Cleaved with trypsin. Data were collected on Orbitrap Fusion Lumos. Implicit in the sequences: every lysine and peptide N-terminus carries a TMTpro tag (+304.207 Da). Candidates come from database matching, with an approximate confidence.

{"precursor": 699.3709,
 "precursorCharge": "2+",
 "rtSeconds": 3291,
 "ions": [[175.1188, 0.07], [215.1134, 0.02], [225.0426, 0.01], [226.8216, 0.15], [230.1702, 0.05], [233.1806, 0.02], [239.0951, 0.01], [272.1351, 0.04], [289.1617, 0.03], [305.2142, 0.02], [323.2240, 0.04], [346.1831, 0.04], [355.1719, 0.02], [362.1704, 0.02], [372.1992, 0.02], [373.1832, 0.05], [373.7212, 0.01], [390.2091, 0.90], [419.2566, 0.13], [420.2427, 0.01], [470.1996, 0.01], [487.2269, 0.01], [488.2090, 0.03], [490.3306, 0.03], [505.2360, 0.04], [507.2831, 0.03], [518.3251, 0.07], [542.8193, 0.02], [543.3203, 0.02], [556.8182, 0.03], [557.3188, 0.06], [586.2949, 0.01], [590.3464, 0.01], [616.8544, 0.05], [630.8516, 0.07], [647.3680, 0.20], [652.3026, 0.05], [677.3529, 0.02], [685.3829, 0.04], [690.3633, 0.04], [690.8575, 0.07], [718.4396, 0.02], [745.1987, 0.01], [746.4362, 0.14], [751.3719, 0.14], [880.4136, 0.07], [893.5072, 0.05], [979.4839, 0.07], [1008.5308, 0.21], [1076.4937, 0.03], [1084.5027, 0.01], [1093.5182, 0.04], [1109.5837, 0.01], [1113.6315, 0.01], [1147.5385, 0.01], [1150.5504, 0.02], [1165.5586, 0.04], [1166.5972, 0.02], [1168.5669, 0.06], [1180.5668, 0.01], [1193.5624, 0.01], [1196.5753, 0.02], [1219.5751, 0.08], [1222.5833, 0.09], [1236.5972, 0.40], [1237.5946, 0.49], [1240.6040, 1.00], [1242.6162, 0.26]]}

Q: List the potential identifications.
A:
1. NVEVFDTGGR (firm, 99%)

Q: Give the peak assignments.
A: y4 (390.2091), b6 (1008.5308), b3 (647.3680), b4 (746.4362), y7 (751.3719), b1 (419.2566), y8 (880.4136), b2 (518.3251), y1 (175.1188), y9 (979.4839), p-17(2+) (690.8575), y4-17 (373.1832), y6 (652.3026), b5 (893.5072), y3-17 (272.1351), y5 (505.2360), p-18(2+) (690.3633), a2 (490.3306), y3 (289.1617), y5-17 (488.2090), a4 (718.4396), intact tag (305.2142), y2-17 (215.1134), y4-18 (372.1992), b8 (1166.5972), int(VFD) (362.1704), b7 (1109.5837), y5-18 (487.2269)

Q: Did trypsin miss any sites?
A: Missed cleavages: none.